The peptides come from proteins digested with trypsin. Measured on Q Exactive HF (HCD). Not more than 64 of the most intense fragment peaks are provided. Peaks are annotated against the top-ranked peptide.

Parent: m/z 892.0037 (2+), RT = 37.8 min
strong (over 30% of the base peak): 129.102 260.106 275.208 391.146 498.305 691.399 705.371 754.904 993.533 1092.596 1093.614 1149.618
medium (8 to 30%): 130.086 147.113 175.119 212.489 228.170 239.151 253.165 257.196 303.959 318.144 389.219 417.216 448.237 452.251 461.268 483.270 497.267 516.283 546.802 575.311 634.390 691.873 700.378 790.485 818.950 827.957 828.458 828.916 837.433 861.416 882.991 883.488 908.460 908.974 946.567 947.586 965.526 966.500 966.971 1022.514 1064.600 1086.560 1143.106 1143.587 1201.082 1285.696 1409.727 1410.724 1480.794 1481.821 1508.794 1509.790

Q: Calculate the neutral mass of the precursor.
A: 1781.993 Da. Working: subtract the proton mass 1.00728 from the m/z, then multiply by 2.

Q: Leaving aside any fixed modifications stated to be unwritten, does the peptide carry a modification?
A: None.

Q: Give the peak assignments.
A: 129.10 (y(1)-H2O), 130.09 (y(1)-NH3), 147.11 (y(1)), 228.17 (int. VK), 253.17 (b(2)-NH3), 257.20 (y(2)-H2O), 275.21 (y(2)), 318.14 (int. GPY), 497.27 (b(9) 2+), 498.31 (b(4)), 546.80 (b(10) 2+), 575.31 (b(11) 2+), 634.39 (y(5)), 691.87 (y(13)-H2O 2+), 700.38 (b(6)), 705.37 (b(13) 2+), 754.90 (b(14) 2+), 790.49 (y(7)), 818.95 (b(15) 2+), 837.43 (b(7)), 882.99 (precursor-H2O 2+), 883.49 (precursor-NH3 2+), 946.57 (y(9)), 965.53 (a(9)), 993.53 (b(9)), 1064.60 (a(10)), 1092.60 (b(10)), 1149.62 (b(11)), 1285.70 (y(12)), 1409.73 (b(13)), 1410.72 (b(13) 13C), 1508.79 (b(14)), 1509.79 (b(14) 13C)

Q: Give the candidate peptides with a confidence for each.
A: {"IRIDAMHGVVGPYVKK": "99%"}

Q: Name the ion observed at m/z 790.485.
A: The signal at m/z 790.485 is annotated y(7): the last 7 residues (VGPYVKK), charge 1+.